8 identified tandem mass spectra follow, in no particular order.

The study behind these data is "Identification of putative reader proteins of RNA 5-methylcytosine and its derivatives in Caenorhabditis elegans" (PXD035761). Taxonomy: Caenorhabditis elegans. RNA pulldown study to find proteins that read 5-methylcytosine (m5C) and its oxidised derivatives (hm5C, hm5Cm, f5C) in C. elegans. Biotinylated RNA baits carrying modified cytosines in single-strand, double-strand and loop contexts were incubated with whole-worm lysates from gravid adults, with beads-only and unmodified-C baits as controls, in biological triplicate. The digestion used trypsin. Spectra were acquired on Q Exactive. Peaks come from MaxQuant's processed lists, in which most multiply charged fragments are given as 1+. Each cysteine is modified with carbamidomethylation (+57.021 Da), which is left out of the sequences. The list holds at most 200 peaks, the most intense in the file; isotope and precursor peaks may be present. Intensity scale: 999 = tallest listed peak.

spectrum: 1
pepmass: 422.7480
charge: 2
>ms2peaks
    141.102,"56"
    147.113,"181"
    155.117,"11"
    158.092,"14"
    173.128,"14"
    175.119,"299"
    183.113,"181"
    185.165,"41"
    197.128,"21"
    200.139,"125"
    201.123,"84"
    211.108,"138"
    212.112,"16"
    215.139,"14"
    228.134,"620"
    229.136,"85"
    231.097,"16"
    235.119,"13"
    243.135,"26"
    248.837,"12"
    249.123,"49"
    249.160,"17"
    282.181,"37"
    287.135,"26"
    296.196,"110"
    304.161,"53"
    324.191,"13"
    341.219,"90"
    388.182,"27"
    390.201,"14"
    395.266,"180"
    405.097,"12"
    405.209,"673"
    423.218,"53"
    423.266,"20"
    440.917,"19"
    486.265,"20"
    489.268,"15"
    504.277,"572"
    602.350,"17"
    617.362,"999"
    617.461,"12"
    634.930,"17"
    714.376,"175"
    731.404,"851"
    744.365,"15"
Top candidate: INLVTER (prob. 0.99)
Peak identities:
y1-NH3: 158.092
int(VT-CO): 173.128
y1: 175.119
int(VT-H2O): 183.113
a2: 200.139
int(VT): 201.123
b2-NH3: 211.108
b2-NH3 isotope: 212.112
b2: 228.134
b2 isotope: 229.136
int(TE): 231.097
y2-NH3: 287.135
y2: 304.161
b3-NH3: 324.191
b3: 341.219
y3-NH3: 388.182
y3: 405.209
y4-H2O: 486.265
y4: 504.277
y5: 617.362
y6-NH3: 714.376
y6: 731.404

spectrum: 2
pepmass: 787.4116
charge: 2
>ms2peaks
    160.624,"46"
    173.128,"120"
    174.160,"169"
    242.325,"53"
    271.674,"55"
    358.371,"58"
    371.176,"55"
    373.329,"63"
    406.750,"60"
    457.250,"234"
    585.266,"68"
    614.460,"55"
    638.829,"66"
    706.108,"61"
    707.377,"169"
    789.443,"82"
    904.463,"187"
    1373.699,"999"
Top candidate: SIPCLVDGFKPGQR (prob. 0.90)
Peak identities:
a2: 173.128
int(IPC): 371.176
y4: 457.250
int(PCLVD): 585.266
y11++: 638.829
y7: 789.443
y8: 904.463
y12: 1373.699

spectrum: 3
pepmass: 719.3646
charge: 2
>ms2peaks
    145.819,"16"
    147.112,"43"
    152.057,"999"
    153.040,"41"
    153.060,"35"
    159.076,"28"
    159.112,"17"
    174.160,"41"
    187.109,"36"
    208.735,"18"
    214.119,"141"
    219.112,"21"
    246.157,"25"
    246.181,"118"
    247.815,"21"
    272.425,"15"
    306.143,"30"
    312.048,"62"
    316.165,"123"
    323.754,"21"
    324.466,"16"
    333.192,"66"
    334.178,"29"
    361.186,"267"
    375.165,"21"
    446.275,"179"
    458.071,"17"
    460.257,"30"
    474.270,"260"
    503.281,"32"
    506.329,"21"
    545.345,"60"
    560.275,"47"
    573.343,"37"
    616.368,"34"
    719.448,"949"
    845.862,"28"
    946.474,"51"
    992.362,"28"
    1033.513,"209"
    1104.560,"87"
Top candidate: VSFASSQDLENIK (prob. 0.99)
Peak identities:
y1: 147.112
a2: 159.112
b2: 187.109
b3-H2O: 316.165
b3: 334.178
y4: 503.281
y5: 616.368
y8: 946.474
y9: 1033.513
y10: 1104.560

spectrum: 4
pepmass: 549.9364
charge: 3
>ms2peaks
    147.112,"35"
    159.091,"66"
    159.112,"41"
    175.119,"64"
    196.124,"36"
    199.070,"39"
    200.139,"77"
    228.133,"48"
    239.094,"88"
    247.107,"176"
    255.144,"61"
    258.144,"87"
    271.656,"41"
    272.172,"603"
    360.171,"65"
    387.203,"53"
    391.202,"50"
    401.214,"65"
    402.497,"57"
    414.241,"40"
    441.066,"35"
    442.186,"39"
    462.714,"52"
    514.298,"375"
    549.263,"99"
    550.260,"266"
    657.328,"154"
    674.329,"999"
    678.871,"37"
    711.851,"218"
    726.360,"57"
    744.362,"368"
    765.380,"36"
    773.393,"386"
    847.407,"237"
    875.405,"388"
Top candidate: GRTVQDSMVCLEPR (prob. 0.99)
Peak identities:
y1: 175.119
int(VQ-CO): 200.139
int(VQ): 228.133
y2-NH3: 255.144
b5++: 271.656
y2: 272.172
y6++: 387.203
y3: 401.214
b4: 414.241
y4: 514.298
b6: 657.328
y5: 674.329
b7-H2O: 726.360
b7: 744.362
y6: 773.393
a8: 847.407
b8: 875.405

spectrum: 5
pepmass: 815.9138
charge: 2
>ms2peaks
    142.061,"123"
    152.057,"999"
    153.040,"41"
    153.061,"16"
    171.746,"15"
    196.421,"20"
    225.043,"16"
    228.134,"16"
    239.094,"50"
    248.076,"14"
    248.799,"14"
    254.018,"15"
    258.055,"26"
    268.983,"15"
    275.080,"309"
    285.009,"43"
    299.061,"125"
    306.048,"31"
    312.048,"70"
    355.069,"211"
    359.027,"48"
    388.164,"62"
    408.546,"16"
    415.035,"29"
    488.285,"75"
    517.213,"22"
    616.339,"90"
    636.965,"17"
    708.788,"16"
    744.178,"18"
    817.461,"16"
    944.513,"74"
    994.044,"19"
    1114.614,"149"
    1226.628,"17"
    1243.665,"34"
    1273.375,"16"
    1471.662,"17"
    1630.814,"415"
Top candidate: NCLEGIQTVQNLNK (prob. 0.90)
Peak identities:
b2-NH3: 258.055
b2: 275.080
b3: 388.164
y4: 488.285
b4: 517.213
y5: 616.339
y8: 944.513
y10: 1114.614
y11-NH3: 1226.628
y11: 1243.665
precursor: 1630.814

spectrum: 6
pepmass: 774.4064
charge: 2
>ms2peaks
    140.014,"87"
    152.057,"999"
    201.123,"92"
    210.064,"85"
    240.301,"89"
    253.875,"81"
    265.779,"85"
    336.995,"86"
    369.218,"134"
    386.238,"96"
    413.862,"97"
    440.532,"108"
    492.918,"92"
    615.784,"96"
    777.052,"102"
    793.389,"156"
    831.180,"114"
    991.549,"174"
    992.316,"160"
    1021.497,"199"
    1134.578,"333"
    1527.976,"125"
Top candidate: LSNVIEVIEDNFR (prob. 0.90)
Peak identities:
b2: 201.123
y6: 793.389
y8: 1021.497
y9: 1134.578

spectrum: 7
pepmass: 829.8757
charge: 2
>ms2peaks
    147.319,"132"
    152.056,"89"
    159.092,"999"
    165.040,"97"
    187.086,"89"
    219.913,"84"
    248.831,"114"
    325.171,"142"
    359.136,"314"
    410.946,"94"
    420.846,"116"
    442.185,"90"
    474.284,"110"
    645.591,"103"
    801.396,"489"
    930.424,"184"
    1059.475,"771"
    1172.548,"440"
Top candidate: DGWQIEEPDDWLR (prob. 0.99)
Peak identities:
imm W: 159.092
b3: 359.136
y3: 474.284
y6: 801.396
y7: 930.424
y8: 1059.475
y9: 1172.548

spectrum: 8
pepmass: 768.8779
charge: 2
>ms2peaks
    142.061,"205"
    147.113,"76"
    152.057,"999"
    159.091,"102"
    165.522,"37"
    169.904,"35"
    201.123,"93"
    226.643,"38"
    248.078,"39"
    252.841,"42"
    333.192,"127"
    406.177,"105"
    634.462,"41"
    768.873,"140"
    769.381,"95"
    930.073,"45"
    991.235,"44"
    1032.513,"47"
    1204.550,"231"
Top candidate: (-17.03)-QFFVAVDREEWK (prob. 0.90)
Peak identities:
y1: 147.113
imm W: 159.091
y2: 333.192
b3: 406.177
y8: 1032.513